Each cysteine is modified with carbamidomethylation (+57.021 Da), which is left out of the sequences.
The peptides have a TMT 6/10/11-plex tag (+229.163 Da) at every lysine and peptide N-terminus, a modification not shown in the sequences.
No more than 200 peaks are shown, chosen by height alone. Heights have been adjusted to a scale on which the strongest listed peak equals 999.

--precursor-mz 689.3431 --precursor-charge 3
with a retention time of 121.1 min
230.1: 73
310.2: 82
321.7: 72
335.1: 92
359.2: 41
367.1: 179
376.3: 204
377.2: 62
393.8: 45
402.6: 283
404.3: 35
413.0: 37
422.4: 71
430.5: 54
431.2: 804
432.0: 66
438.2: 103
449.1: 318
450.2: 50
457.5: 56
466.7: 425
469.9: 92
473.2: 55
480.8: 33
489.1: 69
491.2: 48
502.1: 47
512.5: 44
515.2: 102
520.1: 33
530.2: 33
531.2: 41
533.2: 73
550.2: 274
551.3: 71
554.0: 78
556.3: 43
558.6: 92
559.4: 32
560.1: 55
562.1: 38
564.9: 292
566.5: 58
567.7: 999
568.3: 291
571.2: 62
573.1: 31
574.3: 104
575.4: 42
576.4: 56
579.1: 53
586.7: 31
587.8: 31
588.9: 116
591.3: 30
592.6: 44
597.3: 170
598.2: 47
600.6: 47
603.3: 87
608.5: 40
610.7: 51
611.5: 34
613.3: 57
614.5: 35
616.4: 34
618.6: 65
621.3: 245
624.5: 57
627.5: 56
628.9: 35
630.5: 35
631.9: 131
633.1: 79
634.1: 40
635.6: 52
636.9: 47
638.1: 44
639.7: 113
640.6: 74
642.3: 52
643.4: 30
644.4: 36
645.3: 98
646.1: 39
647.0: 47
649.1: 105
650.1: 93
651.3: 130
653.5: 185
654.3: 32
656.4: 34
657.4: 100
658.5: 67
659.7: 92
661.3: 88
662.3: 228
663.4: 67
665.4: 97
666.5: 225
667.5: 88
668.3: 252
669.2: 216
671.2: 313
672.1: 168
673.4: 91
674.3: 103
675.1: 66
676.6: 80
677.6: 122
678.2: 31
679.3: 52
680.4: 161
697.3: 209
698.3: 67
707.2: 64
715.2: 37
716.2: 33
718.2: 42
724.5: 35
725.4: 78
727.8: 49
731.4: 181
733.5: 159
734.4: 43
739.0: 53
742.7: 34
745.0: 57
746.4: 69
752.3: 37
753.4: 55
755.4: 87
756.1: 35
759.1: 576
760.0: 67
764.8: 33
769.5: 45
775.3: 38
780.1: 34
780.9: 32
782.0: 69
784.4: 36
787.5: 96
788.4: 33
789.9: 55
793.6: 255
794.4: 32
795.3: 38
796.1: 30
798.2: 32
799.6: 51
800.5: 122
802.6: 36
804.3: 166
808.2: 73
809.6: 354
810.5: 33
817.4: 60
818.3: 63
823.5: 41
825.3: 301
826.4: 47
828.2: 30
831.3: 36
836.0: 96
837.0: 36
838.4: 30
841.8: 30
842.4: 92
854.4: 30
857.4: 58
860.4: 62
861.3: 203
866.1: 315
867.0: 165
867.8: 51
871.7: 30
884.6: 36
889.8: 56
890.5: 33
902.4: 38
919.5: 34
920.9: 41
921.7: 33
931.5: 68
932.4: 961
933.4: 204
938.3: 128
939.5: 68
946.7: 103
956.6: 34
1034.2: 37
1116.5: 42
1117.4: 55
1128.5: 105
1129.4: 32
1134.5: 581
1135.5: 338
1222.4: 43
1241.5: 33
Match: SGQCAAGAPVLQFTNCR (confidence 99%)
Chemical formula: C83[13C]4H141N26[15N]O27S2; Calculated mass: 2065.0036 Da; Matched intensity: 43%; Bond coverage: 13 of 16; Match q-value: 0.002; Taxon: Mus musculus
Peak annotations: y9++ (567.7); b8 (932.4); y3-H2O or b7++ (431.2); y9 (1134.5); b13++ (759.1); b8++ (466.7); b14++ (809.6); y9 13C (1135.5); y3 (449.1); y6 (825.3); b10++ (564.9); y4 (550.2); b11++ (621.3); b4 (662.3); y5 (697.3); b8 13C (933.4); b7 (861.3); b6 (804.3); y11++ (631.9); y7 (938.3); b14-H2O++ (800.5); b10 (1128.5); b16++ (946.7); b9++ (515.2); y2 (335.1); y7++ (469.9); y10++ (603.3); y4 13C (551.3); y7 13C (939.5); y5 13C (698.3); b4 13C (663.4); y3 13C (450.2); b3 (502.1); y6 13C (826.4); b11 (1241.5); b10 13C (1129.4)

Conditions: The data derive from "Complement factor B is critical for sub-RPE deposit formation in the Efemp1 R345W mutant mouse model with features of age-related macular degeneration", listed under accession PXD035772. organism=Mus musculus. The study tests whether alternative complement pathway factor B (Cfb) is needed for sub-RPE deposit formation in Efemp1 R345W knock-in mice, a model with features of age-related macular degeneration. Eye proteomes from aged mice of different genotypes were compared by TMT11 multiplexed quantitative proteomics. All runs are fractions of one pooled labelled sample. Protein cleavage by trypsin. Instrument: Orbitrap Fusion Lumos, CID. Fragments were measured at unit resolution, so match them within 0.5 m/z.